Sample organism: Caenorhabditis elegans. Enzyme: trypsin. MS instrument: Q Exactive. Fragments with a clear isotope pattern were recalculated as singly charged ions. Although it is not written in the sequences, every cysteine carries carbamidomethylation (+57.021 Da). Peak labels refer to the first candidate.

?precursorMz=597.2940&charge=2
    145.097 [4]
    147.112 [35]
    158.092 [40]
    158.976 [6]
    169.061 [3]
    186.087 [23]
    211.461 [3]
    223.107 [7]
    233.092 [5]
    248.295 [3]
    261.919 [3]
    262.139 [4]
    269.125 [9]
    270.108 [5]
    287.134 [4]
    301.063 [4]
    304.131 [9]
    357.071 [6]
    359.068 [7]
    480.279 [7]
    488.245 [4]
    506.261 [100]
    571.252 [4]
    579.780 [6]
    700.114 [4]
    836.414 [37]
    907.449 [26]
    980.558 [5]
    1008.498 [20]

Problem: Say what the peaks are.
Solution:
147.112: y1 +K
262.139: y2 +D
506.261: y4 +PF
836.414: y8
907.449: y9 +A
1008.498: y10 +T
186.087: b2 +NA
287.134: b3 +T
488.245: y4-H2O
169.061: b2-NH3
269.125: b3-H2O
270.108: b3-NH3
571.252: b7-H2O
158.092: a2

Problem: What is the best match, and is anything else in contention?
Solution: NATASGSVPFDK, probability 99%